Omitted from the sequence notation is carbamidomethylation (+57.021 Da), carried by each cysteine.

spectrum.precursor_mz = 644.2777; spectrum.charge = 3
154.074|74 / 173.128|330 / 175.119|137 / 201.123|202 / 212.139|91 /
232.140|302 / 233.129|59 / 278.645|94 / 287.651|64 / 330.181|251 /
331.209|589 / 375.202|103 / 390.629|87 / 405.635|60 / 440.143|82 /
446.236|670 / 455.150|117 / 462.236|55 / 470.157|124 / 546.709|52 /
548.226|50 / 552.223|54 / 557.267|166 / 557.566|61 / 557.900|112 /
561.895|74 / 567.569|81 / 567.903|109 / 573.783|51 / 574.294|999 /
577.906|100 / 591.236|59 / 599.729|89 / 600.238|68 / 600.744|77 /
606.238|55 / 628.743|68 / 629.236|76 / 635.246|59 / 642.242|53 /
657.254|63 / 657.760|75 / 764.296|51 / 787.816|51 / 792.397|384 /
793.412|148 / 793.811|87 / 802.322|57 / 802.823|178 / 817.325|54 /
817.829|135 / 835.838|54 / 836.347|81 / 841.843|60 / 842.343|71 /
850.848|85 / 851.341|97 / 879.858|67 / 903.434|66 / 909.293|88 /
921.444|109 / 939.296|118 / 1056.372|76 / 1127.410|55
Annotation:
175.119  y1
232.140  y2
331.209  y3
446.236  y4
574.294  y5
287.651  y5++
792.397  y7
600.238  y10++
817.325  y14++
201.123  b2
557.267  y5-NH3
278.645  y5-H2O++
591.236  y10-H2O++
173.128  a2
600.744  y10++ 13C
Suggested sequence: LSPPYSSPQEFAQDVGR plus an iron(III) ion in place of three protons (+52.911 Da), site not determined
Estimated confidence: fairly high, 90%
Could also be: n/a
Source protein: Transcription intermediary factor 1-beta (TRIM28, Q13263); Protein positions: 751-767; Observed mass: 1929.811 Da

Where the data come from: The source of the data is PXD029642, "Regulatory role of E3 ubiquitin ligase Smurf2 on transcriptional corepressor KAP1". The sample was prepared from Homo sapiens. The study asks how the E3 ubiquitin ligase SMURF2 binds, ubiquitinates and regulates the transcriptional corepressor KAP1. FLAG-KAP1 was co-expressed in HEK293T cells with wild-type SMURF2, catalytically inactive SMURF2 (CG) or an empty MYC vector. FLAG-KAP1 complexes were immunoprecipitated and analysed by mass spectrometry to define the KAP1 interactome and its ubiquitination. The sample: strain: HEK293T; material: cells; genotype: FLAG-KAP1 overexpression. Proteins were cut into peptides with trypsin. Instrument used: Q Exactive. Fragmentation used: HCD.